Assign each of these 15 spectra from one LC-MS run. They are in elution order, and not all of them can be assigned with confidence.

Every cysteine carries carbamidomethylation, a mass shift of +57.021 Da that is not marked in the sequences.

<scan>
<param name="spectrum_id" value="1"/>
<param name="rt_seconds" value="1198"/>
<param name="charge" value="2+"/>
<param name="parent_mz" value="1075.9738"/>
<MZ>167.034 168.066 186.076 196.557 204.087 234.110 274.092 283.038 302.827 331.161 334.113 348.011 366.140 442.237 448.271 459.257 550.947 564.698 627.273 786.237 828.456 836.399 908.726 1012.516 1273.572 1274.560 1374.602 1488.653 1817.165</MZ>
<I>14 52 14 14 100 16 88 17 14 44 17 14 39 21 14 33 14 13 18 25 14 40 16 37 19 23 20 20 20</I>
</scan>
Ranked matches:
1. STSGSGSVNTGEEDQQQKPSQ: probable
Modifications: none
Bond coverage: 6 of 20
Protein match: ubiquitinyl hydrolase 1 (ATXN3, A0A671W4T9)
Neutral mass: 2149.933 Da
Annotated peaks:
234.110,y2
331.161,y3
459.257,y4
1273.572,y11
1374.602,y12
1488.653,y13
442.237,y4-NH3

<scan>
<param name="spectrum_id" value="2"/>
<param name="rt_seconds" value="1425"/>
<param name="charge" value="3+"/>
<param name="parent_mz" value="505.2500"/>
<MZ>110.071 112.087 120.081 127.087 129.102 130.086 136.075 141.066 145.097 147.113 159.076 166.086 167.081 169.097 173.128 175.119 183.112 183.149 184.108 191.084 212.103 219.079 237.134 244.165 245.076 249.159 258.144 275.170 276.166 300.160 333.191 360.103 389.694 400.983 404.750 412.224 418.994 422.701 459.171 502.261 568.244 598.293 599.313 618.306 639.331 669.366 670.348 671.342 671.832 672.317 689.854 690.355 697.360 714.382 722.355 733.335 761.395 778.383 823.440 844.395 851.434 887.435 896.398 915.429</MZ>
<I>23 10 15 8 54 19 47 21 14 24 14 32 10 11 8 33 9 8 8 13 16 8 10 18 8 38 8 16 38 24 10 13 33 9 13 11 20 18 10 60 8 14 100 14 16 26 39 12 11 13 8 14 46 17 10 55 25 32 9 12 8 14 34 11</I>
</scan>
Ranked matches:
1. ATDRPGVM[Oxidation]APPETR: confident
Modifications: oxidation on M8
Bond coverage: 7 of 13
Protein match: Alcohol dehydrogenase 1-like (LOC115566408, A0A671WYC0)
Neutral mass: 1512.728 Da
Annotated peaks:
175.119,y1
276.166,y2
502.261,y4
599.313,y5
300.160,y5 2+
670.348,y6
598.293,b6
697.360,b7
844.395,b8
422.701,b8 2+
915.429,b9
851.434,b9-CH4SO
145.097,a2
669.366,a7
887.435,a9
112.087,R-NH3 immonium

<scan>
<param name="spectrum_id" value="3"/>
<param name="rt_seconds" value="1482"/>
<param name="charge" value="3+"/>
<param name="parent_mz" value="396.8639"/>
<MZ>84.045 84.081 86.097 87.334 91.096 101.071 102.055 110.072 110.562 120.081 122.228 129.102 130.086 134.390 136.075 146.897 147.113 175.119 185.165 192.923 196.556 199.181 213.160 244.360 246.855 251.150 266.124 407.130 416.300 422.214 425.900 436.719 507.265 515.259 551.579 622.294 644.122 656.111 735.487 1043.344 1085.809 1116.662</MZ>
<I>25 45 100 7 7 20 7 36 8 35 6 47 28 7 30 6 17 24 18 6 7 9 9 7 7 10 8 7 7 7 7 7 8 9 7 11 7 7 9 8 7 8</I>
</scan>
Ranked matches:
1. TTNHLDGFQR: probable
Modifications: none
Bond coverage: 4 of 9
Protein match: SAC1 like phosphatidylinositide phosphatase a (SACM1L, A0A671VH13)
Neutral mass: 1187.570 Da
Annotated peaks:
175.119,y1
507.265,y4
622.294,y5
436.719,y7 2+
84.045,Q-NH3 immonium
86.097,L/I immonium
101.071,Q immonium
110.072,H immonium
120.081,F immonium

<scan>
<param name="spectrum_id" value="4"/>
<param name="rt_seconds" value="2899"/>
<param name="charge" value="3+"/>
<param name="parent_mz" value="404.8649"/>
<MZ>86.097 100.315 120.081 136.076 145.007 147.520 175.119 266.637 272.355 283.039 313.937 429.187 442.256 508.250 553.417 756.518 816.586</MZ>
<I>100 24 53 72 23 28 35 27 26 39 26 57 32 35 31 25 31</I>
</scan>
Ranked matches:
1. YHQLYAFDR: probable
Modifications: none
Bond coverage: 3 of 8
Protein match: 1,4-alpha-glucan branching enzyme (GBE1, A0A671V463)
Neutral mass: 1211.573 Da
Annotated peaks:
175.119,y1
508.250,y4
429.187,b3
86.097,L/I immonium
120.081,F immonium
136.076,Y immonium

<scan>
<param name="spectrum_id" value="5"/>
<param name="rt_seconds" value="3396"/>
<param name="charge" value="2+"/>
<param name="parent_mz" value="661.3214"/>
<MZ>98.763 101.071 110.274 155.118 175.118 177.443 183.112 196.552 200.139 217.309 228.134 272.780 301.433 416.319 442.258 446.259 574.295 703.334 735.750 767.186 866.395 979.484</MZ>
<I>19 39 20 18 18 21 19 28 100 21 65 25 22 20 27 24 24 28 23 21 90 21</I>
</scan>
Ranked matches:
1. NLDIYEEQAAR: confident
Modifications: none
Bond coverage: 6 of 10
Protein match: Biotinidase (BTD, A0A671TH32)
Neutral mass: 1320.628 Da
Annotated peaks:
175.118,y1
574.295,y5
703.334,y6
866.395,y7
979.484,y8
228.134,b2
200.139,a2
101.071,Q immonium

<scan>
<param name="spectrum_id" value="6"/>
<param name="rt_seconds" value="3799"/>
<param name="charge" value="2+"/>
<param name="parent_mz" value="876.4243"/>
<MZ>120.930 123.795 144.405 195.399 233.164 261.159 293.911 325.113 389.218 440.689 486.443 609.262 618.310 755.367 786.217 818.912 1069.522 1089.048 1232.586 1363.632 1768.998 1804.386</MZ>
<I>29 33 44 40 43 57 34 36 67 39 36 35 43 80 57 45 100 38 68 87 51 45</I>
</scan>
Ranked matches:
1. FLQMYSQVHQDVEK: probable
Modifications: none
Bond coverage: 6 of 13
Neutral mass: 1750.834 Da
Annotated peaks:
618.310,y5
755.367,y6
1069.522,y9
1232.586,y10
1363.632,y11
261.159,b2
389.218,b3
233.164,a2

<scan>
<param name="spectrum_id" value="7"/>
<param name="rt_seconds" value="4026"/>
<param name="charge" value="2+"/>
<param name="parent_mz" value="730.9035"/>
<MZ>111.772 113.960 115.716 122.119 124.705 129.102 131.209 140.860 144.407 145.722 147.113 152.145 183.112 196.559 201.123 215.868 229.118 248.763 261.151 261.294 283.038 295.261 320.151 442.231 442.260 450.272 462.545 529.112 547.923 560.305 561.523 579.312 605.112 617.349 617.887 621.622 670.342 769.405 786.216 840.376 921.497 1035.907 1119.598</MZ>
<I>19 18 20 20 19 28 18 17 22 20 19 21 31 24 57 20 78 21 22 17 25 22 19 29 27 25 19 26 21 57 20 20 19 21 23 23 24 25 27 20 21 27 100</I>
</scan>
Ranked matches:
1. EVIPTDKVEVGFK: confident
Modifications: none
Bond coverage: 6 of 12
Protein match: Malate dehydrogenase (MDH1, A0A671TE49)
Neutral mass: 1459.792 Da
Annotated peaks:
147.113,y1
450.272,y4
579.312,y5
921.497,y8
1119.598,y10
560.305,y10 2+
229.118,b2
129.102,y1-H2O
201.123,a2
442.231,int PTDK
670.342,int PTDKVE

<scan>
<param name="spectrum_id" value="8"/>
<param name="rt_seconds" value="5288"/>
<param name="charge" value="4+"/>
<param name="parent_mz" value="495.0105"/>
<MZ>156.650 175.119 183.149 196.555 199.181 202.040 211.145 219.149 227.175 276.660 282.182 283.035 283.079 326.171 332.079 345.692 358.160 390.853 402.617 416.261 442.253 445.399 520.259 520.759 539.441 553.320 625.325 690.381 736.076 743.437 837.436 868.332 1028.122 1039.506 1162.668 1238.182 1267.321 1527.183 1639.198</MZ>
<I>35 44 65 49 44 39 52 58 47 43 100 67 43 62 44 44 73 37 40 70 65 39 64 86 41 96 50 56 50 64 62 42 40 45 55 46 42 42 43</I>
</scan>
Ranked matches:
1. VSILEDAPLDSFHHQIR: probable
Modifications: none
Bond coverage: 6 of 16
Protein match: Fatty acid synthase (FASN, A0A671VFH0)
Neutral mass: 1976.013 Da
Annotated peaks:
175.119,y1
416.261,y3
553.320,y4
690.381,y5
345.692,y5 2+
1039.506,y8
520.259,y8 2+
625.325,y10 2+
282.182,b3-H2O
326.171,int PLD
358.160,int LED

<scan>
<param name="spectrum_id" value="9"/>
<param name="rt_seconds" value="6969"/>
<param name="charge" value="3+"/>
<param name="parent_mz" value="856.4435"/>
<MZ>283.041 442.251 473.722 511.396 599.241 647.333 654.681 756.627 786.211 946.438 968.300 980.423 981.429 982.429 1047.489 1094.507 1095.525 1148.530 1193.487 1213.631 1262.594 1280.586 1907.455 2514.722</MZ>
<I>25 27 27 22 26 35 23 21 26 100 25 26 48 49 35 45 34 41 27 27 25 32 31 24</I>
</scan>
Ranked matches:
1. SAPAIQELPIQSAITTPSDGAMVNR: possible
Neutral mass: 2566.309 Da
Annotated peaks:
647.333,y6
946.438,y9
473.722,y9 2+
1047.489,y10
1148.530,y11

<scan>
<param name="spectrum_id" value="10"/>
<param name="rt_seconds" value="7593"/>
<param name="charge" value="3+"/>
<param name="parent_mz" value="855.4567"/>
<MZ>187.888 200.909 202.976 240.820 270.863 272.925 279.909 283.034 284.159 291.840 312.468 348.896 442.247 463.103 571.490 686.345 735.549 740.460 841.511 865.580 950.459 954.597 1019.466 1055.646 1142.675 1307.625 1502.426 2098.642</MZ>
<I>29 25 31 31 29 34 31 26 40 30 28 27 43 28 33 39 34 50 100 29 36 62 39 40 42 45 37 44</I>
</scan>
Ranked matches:
1. RSAEELYTSLGNTSTITPLLLER: probable
Modifications: none
Bond coverage: 7 of 22
Protein match: Perilipin (plin3, A0A671XBN6)
Neutral mass: 2563.348 Da
Annotated peaks:
740.460,y6
841.511,y7
954.597,y8
1055.646,y9
1142.675,y10
686.345,b6
950.459,b8
1019.466,b9-H2O

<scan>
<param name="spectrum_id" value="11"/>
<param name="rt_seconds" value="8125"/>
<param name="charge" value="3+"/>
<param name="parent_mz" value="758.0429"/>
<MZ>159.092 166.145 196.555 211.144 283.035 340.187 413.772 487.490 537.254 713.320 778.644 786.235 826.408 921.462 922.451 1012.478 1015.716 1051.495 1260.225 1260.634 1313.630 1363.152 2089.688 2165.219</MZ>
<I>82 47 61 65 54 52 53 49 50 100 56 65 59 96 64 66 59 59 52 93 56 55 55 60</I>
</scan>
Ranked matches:
1. DRTGPADIWPLEPVSGGWYR: possible
Neutral mass: 2271.107 Da
Annotated peaks:
921.462,y8
1260.634,y11
713.320,b7
826.408,b8
1012.478,b9
340.187,int PLE
159.092,W immonium

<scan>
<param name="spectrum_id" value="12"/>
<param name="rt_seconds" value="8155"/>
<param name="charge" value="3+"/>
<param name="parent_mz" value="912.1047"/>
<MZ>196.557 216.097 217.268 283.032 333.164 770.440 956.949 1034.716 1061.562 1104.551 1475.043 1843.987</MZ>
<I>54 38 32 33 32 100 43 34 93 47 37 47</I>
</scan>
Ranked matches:
1. GSAAIDSAYSVYTSNWGSFPEQAVVK: possible
Neutral mass: 2733.292 Da
Annotated peaks:
770.440,y7
1061.562,y10
216.097,b3

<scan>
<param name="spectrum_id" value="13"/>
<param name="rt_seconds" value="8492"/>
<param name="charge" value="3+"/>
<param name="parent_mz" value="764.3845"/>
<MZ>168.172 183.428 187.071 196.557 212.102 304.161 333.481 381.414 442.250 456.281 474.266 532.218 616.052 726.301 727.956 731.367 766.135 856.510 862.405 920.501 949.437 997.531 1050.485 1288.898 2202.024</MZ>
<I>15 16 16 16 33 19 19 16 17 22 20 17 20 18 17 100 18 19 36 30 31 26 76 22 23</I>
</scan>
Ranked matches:
1. EGLALINGTQMITSMGAEAVER: probable
Modifications: none
Bond coverage: 8 of 21
Protein match: Histidine ammonia-lyase (HAL, A0A671U271)
Neutral mass: 2290.132 Da
Annotated peaks:
304.161,y2
474.266,y4
731.367,y7
862.405,y8
949.437,y9
1050.485,y10
187.071,b2
997.531,b10

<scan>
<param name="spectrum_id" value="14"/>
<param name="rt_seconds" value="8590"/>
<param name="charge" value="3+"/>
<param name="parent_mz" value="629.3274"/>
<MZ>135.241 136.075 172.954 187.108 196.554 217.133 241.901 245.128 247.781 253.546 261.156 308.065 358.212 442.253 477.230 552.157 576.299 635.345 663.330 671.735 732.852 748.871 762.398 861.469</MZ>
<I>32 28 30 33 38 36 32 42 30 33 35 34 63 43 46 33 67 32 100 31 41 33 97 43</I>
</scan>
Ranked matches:
1. FSFPFLASQVVSVSENK: probable
Modifications: none
Bond coverage: 6 of 16
Protein match: Flavin-containing monooxygenase (LOC115591440, A0A671V279)
Neutral mass: 1884.960 Da
Annotated peaks:
261.156,y2
477.230,y4
576.299,y5
663.330,y6
762.398,y7
861.469,y8
358.212,int PFL

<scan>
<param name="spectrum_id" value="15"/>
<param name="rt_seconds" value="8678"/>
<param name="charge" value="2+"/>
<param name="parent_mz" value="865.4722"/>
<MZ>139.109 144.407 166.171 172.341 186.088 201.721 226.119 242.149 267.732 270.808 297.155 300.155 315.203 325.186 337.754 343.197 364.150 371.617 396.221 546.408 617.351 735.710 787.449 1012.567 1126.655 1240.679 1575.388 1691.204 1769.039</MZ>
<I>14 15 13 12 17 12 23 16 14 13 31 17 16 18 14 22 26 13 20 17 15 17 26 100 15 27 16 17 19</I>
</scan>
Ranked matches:
1. AGLTFDLPQAVLELDK: probable
Modifications: none
Bond coverage: 6 of 15
Protein match: Threonine synthase-like 2 (THNSL2, A0A671Y9U6)
Neutral mass: 1728.930 Da
Annotated peaks:
617.351,y5
787.449,y7
1012.567,y9
1240.679,y11
242.149,b3
343.197,b4
325.186,b4-H2O
315.203,a4
297.155,int PQA
364.150,int TFD
396.221,int PQAV

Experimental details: Species of origin: Sparus aurata. Experimental condition: material: liver; trial: overcrowding; time: 54 days. Digestion of the proteins employed trypsin. Recorded on Q Exactive.